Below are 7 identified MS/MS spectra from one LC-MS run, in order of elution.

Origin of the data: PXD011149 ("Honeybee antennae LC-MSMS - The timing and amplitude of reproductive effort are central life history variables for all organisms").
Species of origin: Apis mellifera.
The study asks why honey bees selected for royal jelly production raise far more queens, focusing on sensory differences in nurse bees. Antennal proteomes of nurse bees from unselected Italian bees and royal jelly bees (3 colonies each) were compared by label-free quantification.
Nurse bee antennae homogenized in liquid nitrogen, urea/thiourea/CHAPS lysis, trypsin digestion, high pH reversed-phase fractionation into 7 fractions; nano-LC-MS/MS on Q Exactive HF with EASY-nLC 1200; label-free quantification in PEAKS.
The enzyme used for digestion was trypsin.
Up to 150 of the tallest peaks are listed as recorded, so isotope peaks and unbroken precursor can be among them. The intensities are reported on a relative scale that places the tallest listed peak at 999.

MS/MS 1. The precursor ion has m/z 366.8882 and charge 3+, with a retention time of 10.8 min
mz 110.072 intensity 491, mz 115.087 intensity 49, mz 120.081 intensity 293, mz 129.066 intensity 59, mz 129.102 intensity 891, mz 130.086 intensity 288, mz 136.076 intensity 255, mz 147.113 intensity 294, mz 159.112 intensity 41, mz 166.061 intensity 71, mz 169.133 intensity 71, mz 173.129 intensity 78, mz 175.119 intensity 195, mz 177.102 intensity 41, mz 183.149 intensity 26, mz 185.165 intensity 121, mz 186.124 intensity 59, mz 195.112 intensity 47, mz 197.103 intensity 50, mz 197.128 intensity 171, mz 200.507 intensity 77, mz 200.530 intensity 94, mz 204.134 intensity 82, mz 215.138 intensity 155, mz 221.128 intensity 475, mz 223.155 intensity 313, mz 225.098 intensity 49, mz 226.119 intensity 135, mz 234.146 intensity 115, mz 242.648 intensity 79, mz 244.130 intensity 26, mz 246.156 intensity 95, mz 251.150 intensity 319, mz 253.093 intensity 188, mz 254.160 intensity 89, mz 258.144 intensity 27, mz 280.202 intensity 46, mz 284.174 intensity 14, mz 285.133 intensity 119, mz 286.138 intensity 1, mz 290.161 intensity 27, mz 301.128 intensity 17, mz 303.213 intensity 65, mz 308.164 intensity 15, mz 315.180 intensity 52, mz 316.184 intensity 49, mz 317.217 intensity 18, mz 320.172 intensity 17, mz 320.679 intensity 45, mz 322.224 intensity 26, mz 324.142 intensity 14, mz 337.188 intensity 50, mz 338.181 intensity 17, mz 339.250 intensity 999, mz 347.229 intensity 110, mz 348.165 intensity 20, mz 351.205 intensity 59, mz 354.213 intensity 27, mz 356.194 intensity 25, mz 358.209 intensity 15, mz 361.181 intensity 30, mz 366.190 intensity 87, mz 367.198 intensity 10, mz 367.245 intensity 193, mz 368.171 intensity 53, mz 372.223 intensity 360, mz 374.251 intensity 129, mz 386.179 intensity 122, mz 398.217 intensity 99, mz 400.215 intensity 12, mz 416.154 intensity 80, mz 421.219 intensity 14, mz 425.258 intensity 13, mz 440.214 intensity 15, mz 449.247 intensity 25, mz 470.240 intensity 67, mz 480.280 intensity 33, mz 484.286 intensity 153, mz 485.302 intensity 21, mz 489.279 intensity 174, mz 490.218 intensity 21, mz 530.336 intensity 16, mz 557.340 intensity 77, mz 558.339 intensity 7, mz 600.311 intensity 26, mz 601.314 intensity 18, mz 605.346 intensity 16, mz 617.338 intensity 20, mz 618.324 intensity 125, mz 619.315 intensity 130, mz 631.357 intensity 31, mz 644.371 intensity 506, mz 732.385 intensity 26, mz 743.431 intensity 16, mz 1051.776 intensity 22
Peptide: ELLVSGKPQK (0.99)
Theoretical neutral mass: 1097.6445 Da
Matched intensity: 25%
From protein: Apolipophorins (LOC408961, A0A7M7SQ18)
Observed mass: 1097.643 Da
Identified fragments: 129.102 y1-H2O; 130.086 y1-NH3; 147.113 y1; 215.138 a2; 258.144 y2-NH3; 354.213 y3-H2O; 372.223 y3; 557.340 y5; 558.339 y5 iso1; 644.371 y6

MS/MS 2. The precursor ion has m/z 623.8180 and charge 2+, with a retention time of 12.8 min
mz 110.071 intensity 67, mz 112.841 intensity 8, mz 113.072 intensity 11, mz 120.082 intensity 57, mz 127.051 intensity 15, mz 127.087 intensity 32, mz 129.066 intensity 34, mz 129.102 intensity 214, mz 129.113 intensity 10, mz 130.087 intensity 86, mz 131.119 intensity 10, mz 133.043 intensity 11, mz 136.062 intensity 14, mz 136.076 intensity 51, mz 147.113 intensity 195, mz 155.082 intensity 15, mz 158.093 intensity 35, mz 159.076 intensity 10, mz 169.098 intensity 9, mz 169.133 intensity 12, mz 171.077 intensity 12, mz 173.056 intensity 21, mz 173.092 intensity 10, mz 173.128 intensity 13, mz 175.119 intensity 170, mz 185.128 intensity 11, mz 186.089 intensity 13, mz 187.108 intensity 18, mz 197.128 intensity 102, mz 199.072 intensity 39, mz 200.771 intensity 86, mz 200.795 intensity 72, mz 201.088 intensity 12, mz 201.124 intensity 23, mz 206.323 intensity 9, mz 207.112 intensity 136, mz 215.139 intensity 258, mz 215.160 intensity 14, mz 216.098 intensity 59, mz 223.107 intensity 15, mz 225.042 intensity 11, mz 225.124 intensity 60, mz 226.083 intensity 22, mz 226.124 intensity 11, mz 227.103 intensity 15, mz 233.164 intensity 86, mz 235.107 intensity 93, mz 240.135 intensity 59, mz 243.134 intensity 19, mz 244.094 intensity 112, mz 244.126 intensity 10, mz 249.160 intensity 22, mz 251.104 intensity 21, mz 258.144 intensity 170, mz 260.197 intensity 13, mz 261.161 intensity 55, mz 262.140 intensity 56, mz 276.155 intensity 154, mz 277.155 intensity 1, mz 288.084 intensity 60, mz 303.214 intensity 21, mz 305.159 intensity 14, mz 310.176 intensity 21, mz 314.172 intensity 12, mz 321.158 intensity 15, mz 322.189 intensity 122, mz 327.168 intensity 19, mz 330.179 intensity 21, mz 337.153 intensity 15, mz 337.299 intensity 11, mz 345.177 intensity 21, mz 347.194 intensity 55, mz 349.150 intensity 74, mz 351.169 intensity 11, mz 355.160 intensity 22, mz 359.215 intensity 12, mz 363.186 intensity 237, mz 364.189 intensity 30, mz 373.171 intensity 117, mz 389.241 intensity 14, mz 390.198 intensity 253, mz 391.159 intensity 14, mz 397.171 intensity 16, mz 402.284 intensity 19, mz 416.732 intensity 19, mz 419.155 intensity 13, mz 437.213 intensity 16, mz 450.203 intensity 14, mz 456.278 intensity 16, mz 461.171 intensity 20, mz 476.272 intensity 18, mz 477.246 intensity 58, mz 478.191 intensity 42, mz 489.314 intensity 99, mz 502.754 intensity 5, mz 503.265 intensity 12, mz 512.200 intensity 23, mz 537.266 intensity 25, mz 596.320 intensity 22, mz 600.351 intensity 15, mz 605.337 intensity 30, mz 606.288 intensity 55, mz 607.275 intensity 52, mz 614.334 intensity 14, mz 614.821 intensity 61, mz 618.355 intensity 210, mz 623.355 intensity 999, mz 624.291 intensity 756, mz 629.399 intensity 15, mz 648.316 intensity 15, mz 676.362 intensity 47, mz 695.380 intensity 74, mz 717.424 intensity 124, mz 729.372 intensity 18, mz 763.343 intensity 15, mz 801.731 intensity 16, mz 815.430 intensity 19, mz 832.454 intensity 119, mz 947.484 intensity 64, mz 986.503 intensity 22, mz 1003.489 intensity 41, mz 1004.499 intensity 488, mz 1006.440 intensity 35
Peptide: EIGDDVESVKR (0.99)
Theoretical neutral mass: 1245.6201 Da
Matched intensity: 25%
From protein: Microtubule-associated protein futsch isoform X1 (LOC409051, A0A7M7L2Y3)
Observed mass: 1245.621 Da
Identified fragments: 129.113 imm(R); 158.093 y1-NH3; 175.119 y1; 215.139 a2; 225.124 b2-H2O; 243.134 b2; 288.084 GDD internal; 303.214 y2; 359.215 y6++; 397.171 b4-H2O; 402.284 y3; 416.732 y7++; 489.314 y4; 502.754 y9++; 512.200 b5-H2O; 600.351 y5-H2O; 614.821 precursor-H2O++; 618.355 y5; 717.424 y6; 815.430 y7-NH3; 832.454 y7; 947.484 y8; 986.503 y9-H2O; 1004.499 y9

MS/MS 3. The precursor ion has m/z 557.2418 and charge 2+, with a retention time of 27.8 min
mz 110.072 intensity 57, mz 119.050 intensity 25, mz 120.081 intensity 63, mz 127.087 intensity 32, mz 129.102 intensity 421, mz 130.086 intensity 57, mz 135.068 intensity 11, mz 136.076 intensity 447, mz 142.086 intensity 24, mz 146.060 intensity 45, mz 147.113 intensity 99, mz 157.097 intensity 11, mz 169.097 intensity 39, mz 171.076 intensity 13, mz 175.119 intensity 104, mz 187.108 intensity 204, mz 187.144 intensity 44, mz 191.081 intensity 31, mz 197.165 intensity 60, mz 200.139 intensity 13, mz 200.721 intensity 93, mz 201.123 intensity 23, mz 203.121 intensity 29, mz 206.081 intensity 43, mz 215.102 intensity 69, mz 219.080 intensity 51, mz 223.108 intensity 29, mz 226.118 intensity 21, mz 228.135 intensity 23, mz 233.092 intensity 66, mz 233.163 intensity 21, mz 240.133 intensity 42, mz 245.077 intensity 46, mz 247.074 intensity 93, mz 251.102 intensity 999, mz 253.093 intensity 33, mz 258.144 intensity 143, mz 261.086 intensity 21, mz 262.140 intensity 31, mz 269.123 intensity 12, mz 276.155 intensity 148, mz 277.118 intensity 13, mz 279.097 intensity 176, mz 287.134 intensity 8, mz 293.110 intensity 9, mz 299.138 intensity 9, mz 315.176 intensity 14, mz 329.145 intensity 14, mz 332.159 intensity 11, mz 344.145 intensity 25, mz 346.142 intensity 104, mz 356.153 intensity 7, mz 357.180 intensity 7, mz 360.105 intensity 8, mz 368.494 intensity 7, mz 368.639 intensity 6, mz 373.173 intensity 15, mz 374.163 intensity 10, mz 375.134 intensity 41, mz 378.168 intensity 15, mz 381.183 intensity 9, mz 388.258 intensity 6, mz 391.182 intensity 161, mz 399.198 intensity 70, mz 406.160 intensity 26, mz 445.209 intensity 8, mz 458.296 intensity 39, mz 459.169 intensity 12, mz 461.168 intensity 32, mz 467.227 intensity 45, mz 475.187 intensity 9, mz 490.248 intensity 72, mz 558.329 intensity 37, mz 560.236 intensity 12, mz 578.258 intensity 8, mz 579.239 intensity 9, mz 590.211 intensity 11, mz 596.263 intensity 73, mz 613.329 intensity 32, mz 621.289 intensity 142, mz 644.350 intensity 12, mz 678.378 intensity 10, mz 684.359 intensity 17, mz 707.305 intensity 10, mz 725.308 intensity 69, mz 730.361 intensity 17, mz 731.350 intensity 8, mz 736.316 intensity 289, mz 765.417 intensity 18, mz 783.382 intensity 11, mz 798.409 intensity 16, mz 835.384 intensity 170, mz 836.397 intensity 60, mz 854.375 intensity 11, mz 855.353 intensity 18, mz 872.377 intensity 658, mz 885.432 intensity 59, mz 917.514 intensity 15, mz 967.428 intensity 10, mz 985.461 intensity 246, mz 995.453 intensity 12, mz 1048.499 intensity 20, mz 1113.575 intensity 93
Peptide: DYVDMVDEK (0.99)
Theoretical neutral mass: 1112.4696 Da
Matched intensity: 57%
From protein: Uncharacterized protein LOC724126 (724126, A0A7M7LI86)
Observed mass: 1112.469 Da
Identified fragments: 129.102 y1-H2O; 130.086 y1-NH3; 136.076 imm(Y); 147.113 y1; 187.108 VD-CO internal; 215.102 VD internal; 219.080 DM-CO internal; 245.077 DE internal; 247.074 DM internal; 251.102 a2; 258.144 y2-H2O; 261.086 b2-H2O; 276.155 y2; 279.097 b2; 344.145 VDE internal; 346.142 VDM internal; 373.173 y3-H2O; 378.168 b3; 391.182 y3; 445.209 VDMV internal; 461.168 DMVD internal; 475.187 b4-H2O; 490.248 y4; 621.289 y5; 736.316 y6; 835.384 y7
Apparently also in the isolation window: KIFEEYER, 2+, precursor 557.28. Ions: 175.119 y1; 467.227 y3; 596.263 y4; 725.308 y5; 872.377 y6; 985.461 y7

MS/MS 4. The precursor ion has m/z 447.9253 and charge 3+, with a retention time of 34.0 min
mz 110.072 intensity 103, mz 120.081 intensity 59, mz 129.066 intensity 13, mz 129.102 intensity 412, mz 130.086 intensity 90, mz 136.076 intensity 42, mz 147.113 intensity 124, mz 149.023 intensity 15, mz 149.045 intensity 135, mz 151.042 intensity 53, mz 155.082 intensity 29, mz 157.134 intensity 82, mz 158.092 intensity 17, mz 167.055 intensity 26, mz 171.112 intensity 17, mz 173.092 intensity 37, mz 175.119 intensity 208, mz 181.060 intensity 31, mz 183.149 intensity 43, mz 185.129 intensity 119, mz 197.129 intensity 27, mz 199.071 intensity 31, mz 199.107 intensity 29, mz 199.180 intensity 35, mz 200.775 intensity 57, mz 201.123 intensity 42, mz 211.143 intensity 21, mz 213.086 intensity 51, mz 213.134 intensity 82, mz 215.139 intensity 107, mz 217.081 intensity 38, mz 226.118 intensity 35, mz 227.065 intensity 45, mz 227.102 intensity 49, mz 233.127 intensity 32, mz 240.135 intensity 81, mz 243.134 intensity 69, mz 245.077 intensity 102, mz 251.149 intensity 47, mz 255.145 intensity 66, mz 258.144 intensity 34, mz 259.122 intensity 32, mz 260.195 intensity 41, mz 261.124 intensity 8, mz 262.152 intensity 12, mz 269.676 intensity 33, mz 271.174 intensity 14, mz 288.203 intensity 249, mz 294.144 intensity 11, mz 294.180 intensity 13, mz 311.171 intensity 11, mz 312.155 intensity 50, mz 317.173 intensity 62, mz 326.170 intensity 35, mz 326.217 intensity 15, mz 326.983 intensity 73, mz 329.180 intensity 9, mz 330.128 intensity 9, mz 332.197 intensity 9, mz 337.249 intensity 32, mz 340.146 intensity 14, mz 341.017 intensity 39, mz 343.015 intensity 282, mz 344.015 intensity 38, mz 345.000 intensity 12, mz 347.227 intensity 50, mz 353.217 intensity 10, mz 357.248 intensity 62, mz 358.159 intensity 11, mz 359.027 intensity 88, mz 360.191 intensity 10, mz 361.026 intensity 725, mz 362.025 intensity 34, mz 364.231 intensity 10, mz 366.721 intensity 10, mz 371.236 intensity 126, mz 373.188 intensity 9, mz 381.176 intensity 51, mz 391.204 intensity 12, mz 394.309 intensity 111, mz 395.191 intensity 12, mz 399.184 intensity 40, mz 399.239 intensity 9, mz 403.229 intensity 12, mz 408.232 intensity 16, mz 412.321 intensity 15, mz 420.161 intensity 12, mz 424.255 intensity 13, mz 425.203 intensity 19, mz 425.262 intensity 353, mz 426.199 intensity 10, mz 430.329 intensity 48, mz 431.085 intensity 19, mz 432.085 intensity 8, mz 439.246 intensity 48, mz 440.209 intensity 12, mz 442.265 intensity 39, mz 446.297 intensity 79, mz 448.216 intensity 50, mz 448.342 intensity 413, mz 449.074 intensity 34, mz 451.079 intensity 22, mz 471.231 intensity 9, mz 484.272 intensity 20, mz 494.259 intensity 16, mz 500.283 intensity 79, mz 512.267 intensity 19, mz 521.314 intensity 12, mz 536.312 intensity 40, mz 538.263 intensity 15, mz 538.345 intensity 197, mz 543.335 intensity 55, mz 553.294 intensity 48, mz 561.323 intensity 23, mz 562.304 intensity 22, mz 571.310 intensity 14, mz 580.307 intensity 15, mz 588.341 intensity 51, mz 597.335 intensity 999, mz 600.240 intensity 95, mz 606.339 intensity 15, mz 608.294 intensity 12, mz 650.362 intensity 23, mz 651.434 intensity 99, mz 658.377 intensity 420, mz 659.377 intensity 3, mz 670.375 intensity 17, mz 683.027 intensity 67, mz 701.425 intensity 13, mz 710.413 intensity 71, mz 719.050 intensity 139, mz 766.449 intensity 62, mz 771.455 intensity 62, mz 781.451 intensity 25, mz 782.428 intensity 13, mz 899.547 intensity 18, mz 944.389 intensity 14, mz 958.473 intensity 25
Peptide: IEAEKIPDVSLK (0.90)
Theoretical neutral mass: 1340.7551 Da
Matched intensity: 17%
From protein: Glutaredoxin 3 (409355, A0A7M7IS32)
Observed mass: 1340.754 Da
Identified fragments: 129.102 y1-H2O; 130.086 y1-NH3; 147.113 y1; 215.139 a2; 243.134 b2; 260.195 y2; 347.227 y3; 425.203 b4-H2O; 446.297 y4; 553.294 b5-H2O; 561.323 y5; 571.310 b5; 606.339 y11-NH3++; 658.377 y6; 659.377 y6 iso1; 771.455 y7; 781.451 b7; 899.547 y8

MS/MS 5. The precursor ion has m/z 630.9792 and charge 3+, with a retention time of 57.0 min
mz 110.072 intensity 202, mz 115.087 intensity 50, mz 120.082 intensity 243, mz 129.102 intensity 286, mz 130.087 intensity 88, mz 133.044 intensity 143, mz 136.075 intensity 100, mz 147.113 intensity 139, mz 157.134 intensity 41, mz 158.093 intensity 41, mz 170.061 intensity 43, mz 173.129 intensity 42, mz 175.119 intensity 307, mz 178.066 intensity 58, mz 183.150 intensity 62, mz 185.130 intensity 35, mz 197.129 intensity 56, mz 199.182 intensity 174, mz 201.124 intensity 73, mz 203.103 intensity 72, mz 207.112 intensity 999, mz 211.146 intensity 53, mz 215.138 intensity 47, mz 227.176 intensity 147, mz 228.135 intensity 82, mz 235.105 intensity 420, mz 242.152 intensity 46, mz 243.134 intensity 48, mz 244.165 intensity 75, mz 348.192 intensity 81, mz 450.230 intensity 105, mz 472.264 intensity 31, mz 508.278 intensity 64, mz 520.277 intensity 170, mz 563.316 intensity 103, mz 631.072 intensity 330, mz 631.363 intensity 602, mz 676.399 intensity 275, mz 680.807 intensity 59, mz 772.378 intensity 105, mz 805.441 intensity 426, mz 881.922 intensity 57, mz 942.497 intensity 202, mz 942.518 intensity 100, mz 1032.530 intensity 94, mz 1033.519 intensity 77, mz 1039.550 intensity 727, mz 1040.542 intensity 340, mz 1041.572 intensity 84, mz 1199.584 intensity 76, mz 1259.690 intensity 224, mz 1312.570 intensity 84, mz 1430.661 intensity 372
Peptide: SFLLAC[Carbamidomethyl]C[Carbamidomethyl]PHEILSSTR (0.99)
Theoretical neutral mass: 1889.9128 Da
Matched intensity: 63%
From protein: RNA-binding protein Luc7-like 2 isoform X1 (LOC551987, A0A7M7RB29)
Observed mass: 1889.916 Da
Identified fragments: 110.072 imm(H); 120.082 imm(F); 133.044 imm(C(cam)); 157.134 LA-CO internal; 158.093 y1-NH3; 173.129 LS-CO internal; 175.119 y1; 185.130 LA internal; 199.182 LL-CO internal; 201.124 LS internal; 207.112 a2; 215.138 EI-CO internal; 227.176 LL internal; 235.105 b2; 243.134 EI internal; 348.192 b3; 450.230 y4; 520.277 y9++; 563.316 y5; 676.399 y6; 772.378 y13++; 805.441 y7; 942.497 y8; 1039.550 y9; 1199.584 y10; 1430.661 y12

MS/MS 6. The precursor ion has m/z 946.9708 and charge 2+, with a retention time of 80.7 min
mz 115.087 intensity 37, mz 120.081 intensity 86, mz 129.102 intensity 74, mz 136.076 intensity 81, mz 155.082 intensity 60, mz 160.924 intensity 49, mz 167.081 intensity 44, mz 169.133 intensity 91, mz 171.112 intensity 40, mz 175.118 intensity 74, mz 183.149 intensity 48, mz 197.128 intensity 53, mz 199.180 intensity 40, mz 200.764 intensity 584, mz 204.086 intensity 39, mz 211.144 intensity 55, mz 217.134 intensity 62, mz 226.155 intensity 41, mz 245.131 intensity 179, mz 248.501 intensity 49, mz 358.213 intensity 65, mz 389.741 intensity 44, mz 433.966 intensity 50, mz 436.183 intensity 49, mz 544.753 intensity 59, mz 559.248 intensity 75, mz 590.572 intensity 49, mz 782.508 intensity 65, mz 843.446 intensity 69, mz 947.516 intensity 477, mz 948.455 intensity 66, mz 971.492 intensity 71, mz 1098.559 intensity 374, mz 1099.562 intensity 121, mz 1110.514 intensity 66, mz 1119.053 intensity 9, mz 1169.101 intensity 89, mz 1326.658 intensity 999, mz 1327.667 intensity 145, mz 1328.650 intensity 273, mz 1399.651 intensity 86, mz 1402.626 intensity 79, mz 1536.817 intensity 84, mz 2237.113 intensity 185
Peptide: DGPSPLPMPSAPWALNSR (0.90)
Theoretical neutral mass: 1891.9251 Da
Matched intensity: 34%
From protein: Glutamic acid-rich protein-like isoform X1 (LOC113218605, A0A7M7L0Y6)
Observed mass: 1891.927 Da
Identified fragments: 175.118 y1; 436.183 b5-H2O; 843.446 y7; 1098.559 y10; 1099.562 y10 iso1; 1326.658 y12; 1327.667 y12 iso1

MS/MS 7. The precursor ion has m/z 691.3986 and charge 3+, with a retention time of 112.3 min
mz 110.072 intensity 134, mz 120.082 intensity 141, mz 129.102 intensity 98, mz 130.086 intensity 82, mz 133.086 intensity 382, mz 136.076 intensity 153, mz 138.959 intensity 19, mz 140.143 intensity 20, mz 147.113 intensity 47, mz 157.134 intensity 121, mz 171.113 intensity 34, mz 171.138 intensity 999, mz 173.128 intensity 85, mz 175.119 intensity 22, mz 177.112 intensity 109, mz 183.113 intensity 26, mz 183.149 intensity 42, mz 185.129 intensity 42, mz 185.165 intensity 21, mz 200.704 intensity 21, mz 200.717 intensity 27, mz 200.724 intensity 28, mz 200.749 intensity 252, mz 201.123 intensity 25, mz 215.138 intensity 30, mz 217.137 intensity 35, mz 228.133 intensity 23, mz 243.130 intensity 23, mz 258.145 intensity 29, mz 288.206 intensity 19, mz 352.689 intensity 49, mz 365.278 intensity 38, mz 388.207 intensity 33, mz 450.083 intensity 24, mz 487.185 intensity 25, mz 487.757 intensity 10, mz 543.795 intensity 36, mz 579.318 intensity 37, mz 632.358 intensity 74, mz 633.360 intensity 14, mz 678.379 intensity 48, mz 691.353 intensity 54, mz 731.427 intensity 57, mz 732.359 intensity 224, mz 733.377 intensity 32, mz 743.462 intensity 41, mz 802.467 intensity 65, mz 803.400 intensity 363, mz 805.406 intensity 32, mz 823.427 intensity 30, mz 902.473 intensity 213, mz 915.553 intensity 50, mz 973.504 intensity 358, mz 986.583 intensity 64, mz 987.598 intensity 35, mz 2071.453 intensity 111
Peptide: AIPPIDATHAVAIAVVEASVK (0.90)
Theoretical neutral mass: 2071.1677 Da
Matched intensity: 19%
From protein: Pyruvate kinase (LOC552007, A0A7M7LRZ9)
Observed mass: 2071.174 Da
Identified fragments: 110.072 imm(H); 129.102 y1-H2O; 130.086 y1-NH3; 147.113 y1; 157.134 a2; 185.129 b2; 258.145 y5-H2O++; 543.795 b11++; 579.318 b12++; 632.358 y6; 633.360 y6 iso1; 678.379 b7; 731.427 y7; 802.467 y8; 915.553 y9; 986.583 y10